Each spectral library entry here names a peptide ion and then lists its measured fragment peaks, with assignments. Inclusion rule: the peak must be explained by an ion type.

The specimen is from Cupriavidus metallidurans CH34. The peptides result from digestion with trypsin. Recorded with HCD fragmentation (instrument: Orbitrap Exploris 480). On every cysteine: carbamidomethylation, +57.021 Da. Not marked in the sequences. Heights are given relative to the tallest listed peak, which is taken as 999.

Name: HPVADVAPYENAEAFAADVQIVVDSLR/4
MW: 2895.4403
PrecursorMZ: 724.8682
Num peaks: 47
201.0876 130 internal AE
201.1234 99 internal SL
213.1594 90 internal IV
219.1120 139 internal AF
228.1345 150 internal VQ
233.1288 127 internal PY-CO
235.1190 199 b2
242.1496 74 internal QI
258.1080 153 internal AAD
261.1236 129 internal PY
268.1648 90 internal PVA
290.1497 94 internal AFA
315.1292 74 internal ENA
316.1755 93 b3-H2O
357.1759 95 internal ADVA
375.2344 325 y3
383.1932 87 internal PVAD
390.1659 213 internal PYE
394.2106 96 b8^2
405.1754 86 internal FAAD
456.2691 114 y8-H2O^2
490.2631 223 y4
504.2057 132 internal PYEN
520.2492 83 b5
553.2960 87 internal PVADVA
575.2455 86 internal PYENA
589.3301 560 y5
601.3114 138 b6-H2O
619.3218 248 b6
632.7991 186 b12^2
662.3577 105 a7
672.3511 230 b7-H2O
688.4010 791 y6
690.3572 999 b7
697.3295 85 b13^2
801.4847 511 y7
912.5168 125 y8-NH3
929.5439 397 y8
932.4634 69 b9-H2O
950.4683 200 b9
1028.6030 135 y9
1079.5176 130 b10
1080.5192 130 b10 iso1
1143.6301 164 y10
1214.6644 158 y11
1285.7050 116 y12
1464.6686 75 b14
Estimated confidence: 0.99

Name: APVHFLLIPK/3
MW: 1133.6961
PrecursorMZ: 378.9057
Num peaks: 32
120.0806 322 imm. F
129.1023 248 y1-H2O
130.0860 94 y1-NH3
141.1018 93 a2
147.1127 251 y1
169.0968 30 b2
169.1331 99 internal PV-CO
197.1292 26 internal PV
226.1544 182 y2-H2O
227.1361 35 y2-NH3
233.1640 40 internal FL-CO
237.1348 104 internal VH
244.1654 999 y2
257.1393 38 internal HF-CO
261.1594 71 internal FL
285.1351 86 internal HF
334.1876 170 internal PVH
355.2263 63 y9^3
357.2495 85 y3
374.2443 54 internal FLL
384.2026 33 internal VHF
398.2178 56 internal HFL
405.2257 28 b4
434.2774 100 y7^2
470.3326 51 y4
481.2550 132 internal PVHF
511.3020 146 internal HFLL
552.2912 29 b5
594.3375 204 internal PVHFL
665.3790 32 b6
707.4221 201 internal PVHFLL
778.4528 24 b7
Estimated confidence: 0.99